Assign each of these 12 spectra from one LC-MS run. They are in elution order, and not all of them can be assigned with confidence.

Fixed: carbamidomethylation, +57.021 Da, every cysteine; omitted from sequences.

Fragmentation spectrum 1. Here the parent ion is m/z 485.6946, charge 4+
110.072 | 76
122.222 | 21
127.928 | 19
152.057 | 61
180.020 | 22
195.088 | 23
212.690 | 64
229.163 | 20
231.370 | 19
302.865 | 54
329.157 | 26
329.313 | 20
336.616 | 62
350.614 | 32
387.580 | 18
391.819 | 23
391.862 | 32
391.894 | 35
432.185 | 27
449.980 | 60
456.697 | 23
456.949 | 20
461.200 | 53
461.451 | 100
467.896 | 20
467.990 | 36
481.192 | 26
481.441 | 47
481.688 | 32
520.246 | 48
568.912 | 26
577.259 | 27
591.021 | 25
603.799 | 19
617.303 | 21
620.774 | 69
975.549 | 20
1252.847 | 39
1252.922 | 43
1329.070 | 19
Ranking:
* HGS[Phospho]GSGHSSSHGQHGSGSGR, probability 50%
* HGSGS[Phospho]GHSSSHGQHGSGSGR, probability 40%
The site of the modification is ambiguous.
What each peak is, taking the likeliest candidate: 110.072 imm H, 195.088 b2, 329.157 y7(2+), 350.614 b7(2+), 461.200 p-98(4+), 461.451 p-98(4+) iso1, 481.192 p-18(4+), 481.441 p-17(4+), 481.688 p-17(4+) iso1, 520.246 y6, 577.259 y12(2+), 620.774 y13(2+)

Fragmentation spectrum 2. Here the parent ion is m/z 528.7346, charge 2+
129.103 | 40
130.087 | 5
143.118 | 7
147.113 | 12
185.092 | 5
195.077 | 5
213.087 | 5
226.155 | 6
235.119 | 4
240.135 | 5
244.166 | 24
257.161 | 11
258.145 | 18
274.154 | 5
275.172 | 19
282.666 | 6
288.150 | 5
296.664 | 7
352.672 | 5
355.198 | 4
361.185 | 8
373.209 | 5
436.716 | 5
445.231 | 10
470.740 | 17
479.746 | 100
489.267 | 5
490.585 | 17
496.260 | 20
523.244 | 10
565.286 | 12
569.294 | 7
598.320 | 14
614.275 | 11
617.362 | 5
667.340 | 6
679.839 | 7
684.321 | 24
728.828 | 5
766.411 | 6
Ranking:
* [Acetyl]-S[Phospho]TEKVDQK, probability 75%
* [Acetyl]-ST[Phospho]EKVDQK, probability 25%
The site of the modification is ambiguous.
What each peak is, taking the likeliest candidate: 129.103 y1-18, 130.087 y1-17, 147.113 y1, 213.087 b2-98, 257.161 y2-18, 258.145 y2-17, 275.172 y2, 479.746 p-98(2+), 489.267 y4, 569.294 b5-98, 617.362 y5, 684.321 b6-98

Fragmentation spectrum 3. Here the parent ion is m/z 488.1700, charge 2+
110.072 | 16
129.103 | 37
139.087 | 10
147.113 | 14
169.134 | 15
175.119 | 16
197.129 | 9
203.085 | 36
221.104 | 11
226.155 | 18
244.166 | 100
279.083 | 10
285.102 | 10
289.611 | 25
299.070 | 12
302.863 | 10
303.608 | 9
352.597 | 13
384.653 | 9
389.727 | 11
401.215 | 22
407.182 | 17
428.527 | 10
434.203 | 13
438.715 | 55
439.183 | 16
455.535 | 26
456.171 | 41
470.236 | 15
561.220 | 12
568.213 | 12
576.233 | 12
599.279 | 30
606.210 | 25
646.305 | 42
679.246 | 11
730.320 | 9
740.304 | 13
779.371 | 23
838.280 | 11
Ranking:
* M[Oxidation]MES[Phospho]PER, probability 95%
Calculated mass: 974.3239 Da | Bonds covered: 4 of 6 | Order taken from the database: M1-M2, P5-E6
What each peak is: 175.119 y1, 279.083 b2, 401.215 y3, 439.183 p-98(2+), 456.171 p-64(2+), 470.236 y4-98, 568.213 y4, 599.279 y5-98, 679.246 y5-18, 730.320 y6-98

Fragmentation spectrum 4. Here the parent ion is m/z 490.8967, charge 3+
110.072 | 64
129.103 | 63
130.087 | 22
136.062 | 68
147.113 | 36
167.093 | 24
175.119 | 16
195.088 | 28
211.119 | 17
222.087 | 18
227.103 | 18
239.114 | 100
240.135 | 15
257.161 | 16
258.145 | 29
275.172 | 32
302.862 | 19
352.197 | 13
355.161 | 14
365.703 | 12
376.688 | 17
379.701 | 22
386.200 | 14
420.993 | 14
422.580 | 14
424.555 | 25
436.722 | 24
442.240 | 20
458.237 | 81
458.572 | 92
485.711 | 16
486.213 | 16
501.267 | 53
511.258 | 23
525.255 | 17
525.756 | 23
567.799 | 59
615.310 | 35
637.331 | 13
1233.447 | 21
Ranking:
* THLS[Phospho]LSHNPEQK, probability 65%
* THLSLS[Phospho]HNPEQK, probability 35%
The site of the modification is ambiguous.
What each peak is, taking the likeliest candidate: 110.072 imm H, 129.103 y1-18, 130.087 y1-17, 147.113 y1, 211.119 a2, 227.103 PE internal, 239.114 b2, 257.161 y2-18, 258.145 y2-17, 275.172 y2, 352.197 b3, 355.161 PEQ internal, 376.688 y6(2+), 379.701 b7-98(2+), 386.200 y3-18, 436.722 b8-98(2+), 458.237 p-98(3+), 458.572 p-98(3+) iso1, 485.711 b8(2+), 486.213 b8(2+) iso1, 501.267 y4, 511.258 y9-98(2+), 567.799 y10-98(2+), 615.310 y5

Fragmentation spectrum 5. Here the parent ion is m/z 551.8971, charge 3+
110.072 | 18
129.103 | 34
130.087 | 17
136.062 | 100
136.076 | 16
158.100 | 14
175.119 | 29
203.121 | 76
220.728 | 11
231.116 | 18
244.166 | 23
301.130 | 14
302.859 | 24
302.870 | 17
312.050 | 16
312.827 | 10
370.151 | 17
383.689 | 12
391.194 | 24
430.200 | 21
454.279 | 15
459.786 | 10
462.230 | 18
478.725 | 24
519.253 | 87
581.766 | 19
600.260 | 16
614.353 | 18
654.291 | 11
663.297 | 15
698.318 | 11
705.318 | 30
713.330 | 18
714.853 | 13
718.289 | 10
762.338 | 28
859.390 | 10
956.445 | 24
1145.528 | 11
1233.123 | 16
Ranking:
* MVYHS[Phospho]PPGGEGASER, probability 99%
Calculated mass: 1652.6654 Da | Bonds covered: 9 of 14 | Order taken from the database: M1-V2, Y3-S5, G9-E10, S13-E14
What each peak is: 110.072 imm H, 136.076 imm Y, 175.119 y1, 203.121 a2, 231.116 b2, 301.130 YH internal, 391.194 y3, 430.200 y9(2+), 462.230 y4, 478.725 y10(2+), 519.253 y5, 581.766 y12-98(2+), 600.260 b5-98, 663.297 y13-98(2+), 705.318 y7, 762.338 y8, 859.390 y9, 956.445 y10

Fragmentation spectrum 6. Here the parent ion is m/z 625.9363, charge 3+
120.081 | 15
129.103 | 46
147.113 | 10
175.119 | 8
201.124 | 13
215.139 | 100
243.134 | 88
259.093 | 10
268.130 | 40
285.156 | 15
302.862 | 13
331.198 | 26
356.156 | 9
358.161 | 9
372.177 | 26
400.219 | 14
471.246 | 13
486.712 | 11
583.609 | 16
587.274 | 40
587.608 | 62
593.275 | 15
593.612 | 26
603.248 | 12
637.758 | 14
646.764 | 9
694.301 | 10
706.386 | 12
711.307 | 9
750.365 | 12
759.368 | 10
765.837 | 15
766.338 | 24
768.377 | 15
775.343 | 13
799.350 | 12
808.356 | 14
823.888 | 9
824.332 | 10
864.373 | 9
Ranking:
* TKDNDHFNAMTS[Phospho]LSSK, probability 15%
* TKDNDHFNAMTSLSS[Phospho]K, probability 15%
* TKDNDHFNAMT[Phospho]SLSSK, probability 15%
* TKDNDHFNAMTSLS[Phospho]SK, probability 10%
The site of the modification is ambiguous.
What each peak is, taking the likeliest candidate: 120.081 imm F, 129.103 y1-18, 147.113 y1, 356.156 b6(2+), 486.712 b8(2+), 593.275 p-98(3+), 593.612 p-98(3+) iso1, 711.307 b6

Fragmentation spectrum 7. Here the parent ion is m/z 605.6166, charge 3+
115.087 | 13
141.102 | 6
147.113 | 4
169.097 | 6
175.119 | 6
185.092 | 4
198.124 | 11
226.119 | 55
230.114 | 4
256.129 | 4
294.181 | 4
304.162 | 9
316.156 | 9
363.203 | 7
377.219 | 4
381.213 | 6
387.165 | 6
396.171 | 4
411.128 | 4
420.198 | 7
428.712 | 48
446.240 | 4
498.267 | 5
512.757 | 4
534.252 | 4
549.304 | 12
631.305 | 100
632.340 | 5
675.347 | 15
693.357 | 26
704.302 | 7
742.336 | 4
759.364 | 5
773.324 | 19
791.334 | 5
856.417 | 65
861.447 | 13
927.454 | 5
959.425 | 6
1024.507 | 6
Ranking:
* TQT[Phospho]PPVSPAPQPTEER, probability 95%
Calculated mass: 1813.8248 Da | Bonds covered: 11 of 15 | Order taken from the database: T1-Q2, P4-V6, T13-E14
What each peak is: 141.102 PA-28 internal, 169.097 PA internal, 175.119 y1, 185.092 SP internal, 198.124 PQ-28 internal, 226.119 PQ internal, 230.114 b2, 256.129 SPA internal, 294.181 PPV internal, 304.162 y2, 316.156 y5(2+), 381.213 PPVS internal, 411.128 b3, 420.198 y7-17(2+), 428.712 y7(2+), 512.757 y9(2+), 534.252 y4, 549.304 PPVSPA internal, 631.305 y5, 693.357 b7-98, 704.302 b6, 742.336 y6-17, 759.364 y6, 773.324 b7-18, 791.334 b7, 856.417 y7, 861.447 b9-98, 927.454 y8, 959.425 b9, 1024.507 y9

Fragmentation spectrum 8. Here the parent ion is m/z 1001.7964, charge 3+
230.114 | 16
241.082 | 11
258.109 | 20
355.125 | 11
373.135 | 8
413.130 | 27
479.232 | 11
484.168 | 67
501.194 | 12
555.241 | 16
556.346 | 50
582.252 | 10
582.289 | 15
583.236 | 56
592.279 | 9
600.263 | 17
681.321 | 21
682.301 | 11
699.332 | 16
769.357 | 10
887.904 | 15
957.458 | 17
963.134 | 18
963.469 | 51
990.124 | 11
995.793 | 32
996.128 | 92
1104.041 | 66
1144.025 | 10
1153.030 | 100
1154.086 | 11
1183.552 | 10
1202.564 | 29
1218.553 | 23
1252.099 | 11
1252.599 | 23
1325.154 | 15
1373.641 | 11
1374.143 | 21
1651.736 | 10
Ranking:
* QENGAVVPLQAGDGEEGPAPEPHS[Phospho]PPSKK as its M+1 isotope, probability 90%
Calculated mass: 3001.3819 Da | Bonds covered: 8 of 28 | Order taken from the database: Q1-E2, N3-A5, P8-E15, E16-A19, P20-E21, P22-S24, P25-K29
What each peak is: 230.114 a2, 241.082 b2-17, 258.109 b2, 355.125 b3-17, 373.135 GEEG internal, 479.232 y8(2+), 556.346 y5, 582.252 b6-17, 582.289 PLQAGD internal, 592.279 y10(2+), 681.321 b7-17, 769.357 y14(2+), 957.458 y8, 995.793 p-17(3+), 996.128 p-17(3+) iso1, 1104.041 y22-98(2+), 1144.025 y22-18(2+), 1153.030 y22(2+), 1183.552 y10, 1202.564 y23(2+), 1252.099 y24(2+), 1252.599 y24(2+) iso1

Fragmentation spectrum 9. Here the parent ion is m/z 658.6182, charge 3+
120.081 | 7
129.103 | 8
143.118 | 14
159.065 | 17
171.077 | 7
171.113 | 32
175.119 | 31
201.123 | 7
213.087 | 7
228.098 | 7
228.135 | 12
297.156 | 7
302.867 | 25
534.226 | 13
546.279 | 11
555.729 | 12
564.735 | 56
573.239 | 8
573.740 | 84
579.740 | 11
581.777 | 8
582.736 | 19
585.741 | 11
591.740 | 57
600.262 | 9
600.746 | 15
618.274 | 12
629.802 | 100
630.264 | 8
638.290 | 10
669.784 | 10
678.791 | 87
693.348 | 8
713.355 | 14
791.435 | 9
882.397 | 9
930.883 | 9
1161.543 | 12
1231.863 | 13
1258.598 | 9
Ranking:
* LGGSTSDPPSSQS[Phospho]FSFHR, probability 40%
* LGGSTSDPPSS[Phospho]QSFSFHR, probability 30%
* LGGSTSDPPS[Phospho]SQSFSFHR, probability 20%
The site of the modification is ambiguous.
What each peak is, taking the likeliest candidate: 120.081 imm F, 143.118 a2, 171.113 b2, 175.119 y1, 213.087 DP internal, 228.135 b3, 297.156 b4-18, 546.279 y4, 600.262 b7-18, 618.274 b7, 629.802 y11-98(2+), 630.264 y10(2+), 669.784 y11-18(2+), 678.791 y11(2+), 693.348 y5, 930.883 y17(2+), 1161.543 y10-98, 1258.598 y11-98

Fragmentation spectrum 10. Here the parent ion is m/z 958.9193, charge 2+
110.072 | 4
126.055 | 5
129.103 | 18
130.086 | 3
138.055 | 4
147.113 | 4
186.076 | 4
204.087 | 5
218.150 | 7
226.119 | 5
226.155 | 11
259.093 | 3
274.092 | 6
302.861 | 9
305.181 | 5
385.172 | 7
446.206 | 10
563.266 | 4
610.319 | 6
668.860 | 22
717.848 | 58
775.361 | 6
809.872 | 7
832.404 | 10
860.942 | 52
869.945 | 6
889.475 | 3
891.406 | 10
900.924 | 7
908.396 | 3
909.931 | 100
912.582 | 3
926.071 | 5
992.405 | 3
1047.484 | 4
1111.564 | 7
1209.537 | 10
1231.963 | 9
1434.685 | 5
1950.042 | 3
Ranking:
* SLS[Phospho]DPKPLS[Phospho]PTAEESAK, probability 55%
* S[Phospho]LSDPKPLS[Phospho]PTAEESAK, probability 45%
The site of the modification is ambiguous.
What each peak is, taking the likeliest candidate: 129.103 y1-18, 130.086 y1-17, 147.113 y1, 218.150 y2, 226.155 PK internal, 259.093 EE internal, 305.181 y3, 385.172 b4-98, 563.266 y5, 610.319 b6-98, 668.860 y13-98(2+), 717.848 y13(2+), 775.361 y14(2+), 809.872 y15-98(2+), 832.404 y8, 909.931 p-98(2+), 1111.564 y11-98, 1209.537 y11, 1434.685 y13

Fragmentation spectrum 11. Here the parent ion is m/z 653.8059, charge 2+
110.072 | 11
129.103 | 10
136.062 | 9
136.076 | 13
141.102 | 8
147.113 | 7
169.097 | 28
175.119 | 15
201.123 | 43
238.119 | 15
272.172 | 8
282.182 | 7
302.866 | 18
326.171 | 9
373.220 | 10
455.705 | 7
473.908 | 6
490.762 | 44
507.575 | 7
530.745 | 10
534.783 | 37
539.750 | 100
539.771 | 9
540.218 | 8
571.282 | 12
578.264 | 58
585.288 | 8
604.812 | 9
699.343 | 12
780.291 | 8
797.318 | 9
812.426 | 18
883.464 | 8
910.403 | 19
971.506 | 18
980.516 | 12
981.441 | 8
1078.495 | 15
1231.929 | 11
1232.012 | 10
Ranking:
* DLPAIQES[Phospho]PTR, probability 98%
Calculated mass: 1305.5966 Da | Bonds covered: 7 of 10 | Order taken from the database: D1-L2, Q6-E7, P9-T10
What each peak is: 141.102 PA-28 internal, 169.097 PA internal, 175.119 y1, 201.123 a2, 282.182 LPA internal, 326.171 b3, 373.220 y3, 455.705 y7(2+), 490.762 y9-98(2+), 530.745 y9-18(2+), 539.750 y9(2+), 540.218 y4, 571.282 y5-98, 604.812 p-98(2+), 699.343 y6-98, 780.291 y6-17, 797.318 y6, 812.426 y7-98, 883.464 y8-98, 910.403 y7, 980.516 y9-98, 981.441 y8, 1078.495 y9

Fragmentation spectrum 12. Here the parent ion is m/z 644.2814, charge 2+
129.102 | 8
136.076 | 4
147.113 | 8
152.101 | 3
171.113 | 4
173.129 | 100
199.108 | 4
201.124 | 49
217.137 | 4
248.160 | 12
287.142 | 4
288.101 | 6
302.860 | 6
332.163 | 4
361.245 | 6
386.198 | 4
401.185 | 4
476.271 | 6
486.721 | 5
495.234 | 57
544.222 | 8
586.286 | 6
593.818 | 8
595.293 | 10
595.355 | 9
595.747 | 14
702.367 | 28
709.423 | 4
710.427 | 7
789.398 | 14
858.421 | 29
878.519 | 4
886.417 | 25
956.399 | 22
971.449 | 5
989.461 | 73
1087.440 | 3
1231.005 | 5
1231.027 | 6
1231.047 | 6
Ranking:
* SLMS[Phospho]SPEDLTK, probability 90%
* SLMSS[Phospho]PEDLTK, probability 5%
The site of the modification is ambiguous.
Calculated mass: 1286.5465 Da | Bonds covered: 8 of 10 | Order taken from the database: S1-L2, P6-E7
What each peak is, taking the likeliest candidate: 129.102 y1-18, 147.113 y1, 173.129 a2, 201.124 b2, 248.160 y2, 332.163 b3, 361.245 y3, 386.198 y7-18(2+), 401.185 b4-98, 476.271 y4, 495.234 y9-98(2+), 544.222 y9(2+), 595.293 p-98(2+), 702.367 y6, 789.398 y7, 858.421 y8-98, 956.399 y8, 989.461 y9-98, 1087.440 y9

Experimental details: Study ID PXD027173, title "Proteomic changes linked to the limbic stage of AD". Sampled organism(s): Homo sapiens. Conditions of this sample: material: brain tissue, entorhinal cortex; clinical group: Alzheimer's disease (Braak stage III-IV); extract: Fe(III)-IMAC phosphopeptide enrichment. The digestion used trypsin. Measured on Q Exactive HF (HCD).